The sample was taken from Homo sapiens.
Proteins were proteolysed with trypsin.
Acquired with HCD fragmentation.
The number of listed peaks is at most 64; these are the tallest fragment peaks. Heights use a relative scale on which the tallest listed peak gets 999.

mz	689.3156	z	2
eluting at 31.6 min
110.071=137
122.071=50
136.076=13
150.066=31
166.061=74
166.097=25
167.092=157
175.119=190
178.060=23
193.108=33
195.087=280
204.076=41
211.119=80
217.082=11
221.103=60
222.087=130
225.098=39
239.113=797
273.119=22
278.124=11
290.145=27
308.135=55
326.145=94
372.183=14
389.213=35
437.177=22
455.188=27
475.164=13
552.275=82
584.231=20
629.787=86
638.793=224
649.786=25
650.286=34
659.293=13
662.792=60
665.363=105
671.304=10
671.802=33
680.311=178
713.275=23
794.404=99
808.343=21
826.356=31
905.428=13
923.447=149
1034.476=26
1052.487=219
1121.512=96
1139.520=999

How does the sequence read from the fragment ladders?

Neutral mass 1376.617 Da (precursor m/z 689.3156, 2+).

y ladder (C-terminus first), start = water + proton (19.018):
y1 175.119: +156.101 = R
y2 290.145: +115.026 = D
y3 389.213: +99.068 = V
y4 552.275: +163.062 = Y
y5 665.363: +113.088 = L/I
y6 794.404: +129.041 = E
y7 923.447: +129.043 = E
y8 1052.487: +129.040 = E
y9 1139.520: +87.033 = S
Intact peptide (MH+) less the final y ion: 238.10 = a gap consistent with H + T

b ladder (N-terminus first), start = proton (1.007):
b2 239.113: +238.106 = a gap consistent with H + T
b3 326.145: +87.032 = S
b4 455.188: +129.043 = E
b5 584.231: +129.043 = E
b6 713.275: +129.044 = E
b7 826.356: +113.081 = L/I

What the steps support is [238.106 Da]SEEELYVDR; they leave the rest open. Read L as L or I.

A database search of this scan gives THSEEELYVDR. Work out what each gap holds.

238.106 Da is TH, whose residues add up to 238.107.
Total: 1376.621 Da calculated, 1376.617 Da from the precursor.

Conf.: near certain, 99%
Peak assignments:
- 110.071: Imm-H
- 136.076: Imm-Y
- 175.119: y1
- 211.119: a2
- 217.082: SE internal
- 221.103: b2-H2O
- 225.098: HS internal
- 239.113: b2
- 273.119: y2-NH3
- 290.145: y2
- 308.135: b3-H2O
- 326.145: b3
- 372.183: y3-NH3
- 389.213: y3
- 437.177: b4-H2O
- 455.188: b4
- 475.164: SEEE internal
- 552.275: y4
- 584.231: b5
- 629.787: y10-H2O(2+)
- 638.793: y10(2+)
- 665.363: y5
- 680.311: prec-H2O(2+)
- 713.275: b6
- 794.404: y6
- 808.343: b7-H2O
- 826.356: b7
- 905.428: y7-H2O
- 923.447: y7
- 1034.476: y8-H2O
- 1052.487: y8
- 1121.512: y9-H2O
- 1139.520: y9